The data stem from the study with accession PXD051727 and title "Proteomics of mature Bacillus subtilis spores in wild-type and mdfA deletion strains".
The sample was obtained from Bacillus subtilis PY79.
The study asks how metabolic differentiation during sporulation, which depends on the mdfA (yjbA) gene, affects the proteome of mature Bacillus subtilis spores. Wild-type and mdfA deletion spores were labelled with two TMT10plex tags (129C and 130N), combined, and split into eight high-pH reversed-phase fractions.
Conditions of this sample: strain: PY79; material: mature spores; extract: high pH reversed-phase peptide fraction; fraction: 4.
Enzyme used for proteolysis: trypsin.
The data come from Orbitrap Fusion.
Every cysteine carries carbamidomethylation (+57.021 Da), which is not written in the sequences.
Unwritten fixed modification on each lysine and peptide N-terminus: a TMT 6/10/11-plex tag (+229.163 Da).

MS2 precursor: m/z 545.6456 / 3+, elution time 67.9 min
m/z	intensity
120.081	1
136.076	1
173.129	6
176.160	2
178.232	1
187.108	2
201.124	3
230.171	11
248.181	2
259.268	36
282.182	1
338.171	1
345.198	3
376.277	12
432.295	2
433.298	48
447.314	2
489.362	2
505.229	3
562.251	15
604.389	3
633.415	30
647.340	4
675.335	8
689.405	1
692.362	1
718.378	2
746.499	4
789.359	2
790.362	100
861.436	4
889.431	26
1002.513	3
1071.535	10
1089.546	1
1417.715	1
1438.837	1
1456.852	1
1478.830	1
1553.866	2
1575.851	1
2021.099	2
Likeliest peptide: DCGLDVISIGK - 99%
Molecular formula: C65[13C]8H125N15[15N]2O22S | Precursor error: +2.1 ppm | Matched intensity: 80% | Bond coverage: 10 of 10 | Source protein: Phosphopentomutase (drm, P46353) | Protein positions: 232-242 | Stretches of unproven order: none
What each peak is:
173.129  int. IS-CO
201.124  int. IS
230.171  whole tag
345.198  b1
376.277  y1
433.298  y2
505.229  b2
562.251  b3
633.415  y4
647.340  a4
675.335  b4
746.499  y5
790.362  b5
861.436  a6
889.431  b6
1002.513  b7
1071.535  b8-H2O
1089.546  b8